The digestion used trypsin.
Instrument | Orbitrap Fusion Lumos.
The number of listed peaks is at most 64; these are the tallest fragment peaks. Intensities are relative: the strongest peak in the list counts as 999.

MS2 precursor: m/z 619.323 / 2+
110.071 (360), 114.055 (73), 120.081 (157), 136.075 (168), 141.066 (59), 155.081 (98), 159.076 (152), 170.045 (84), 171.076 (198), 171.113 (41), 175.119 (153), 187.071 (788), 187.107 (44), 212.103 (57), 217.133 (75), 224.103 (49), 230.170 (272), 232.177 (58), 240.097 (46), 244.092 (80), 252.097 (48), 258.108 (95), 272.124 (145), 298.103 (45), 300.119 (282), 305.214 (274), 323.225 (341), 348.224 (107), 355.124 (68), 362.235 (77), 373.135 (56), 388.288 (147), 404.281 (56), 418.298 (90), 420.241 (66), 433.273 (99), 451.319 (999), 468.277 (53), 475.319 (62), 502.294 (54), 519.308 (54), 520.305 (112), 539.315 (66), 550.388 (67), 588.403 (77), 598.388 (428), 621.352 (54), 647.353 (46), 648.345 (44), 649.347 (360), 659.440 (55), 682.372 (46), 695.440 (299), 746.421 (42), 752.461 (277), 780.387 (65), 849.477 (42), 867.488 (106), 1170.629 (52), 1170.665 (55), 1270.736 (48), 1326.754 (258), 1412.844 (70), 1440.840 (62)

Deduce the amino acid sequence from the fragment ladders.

The precursor, m/z 619.323 with charge state 2+, has neutral mass 1236.631 Da.

The y series is read from the C-terminus and starts from water plus a proton (19.018):
y1 451.319: +432.301 = K(+304.21)
y2 598.388: +147.069 = F
y3 695.440: +97.052 = P
y4 752.461: +57.021 = G
y5 867.488: +115.027 = D
Delta mass, final y ion to intact peptide (MH+): 370.15 = a gap of unknown composition

The b series goes from the N-terminus, and its starting value is a proton (1.007):
b1 114.055: +113.048 = A with the terminal +42.01
b2 171.076: +57.021 = G
b3 300.119: +129.043 = E

Joining the ladders at b 300.119 and y 867.488: 71.04 = A

The matching peptide is [Acetyl]-AGEADGPFK[TMTpro]; 1236.631 Da is its calculated mass.

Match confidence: confident, 99%
Assigned peaks: 451.319 -> y1+ +K[TMTpro], 598.388 -> y2+ +F, 695.440 -> y3+ +P, 752.461 -> y4+ +G, 867.488 -> y5+ +D, 114.055 -> b1+ +[Acetyl]-A, 171.076 -> b2+ +G, 300.119 -> b3+ +E, 849.477 -> y5-H2O+, 272.124 -> a3+, 240.097 -> internal GEA-H2O, 244.092 -> internal ADG, 258.108 -> internal GEA, 373.135 -> internal GEAD, 120.081 -> Imm-F, 305.214 -> whole tag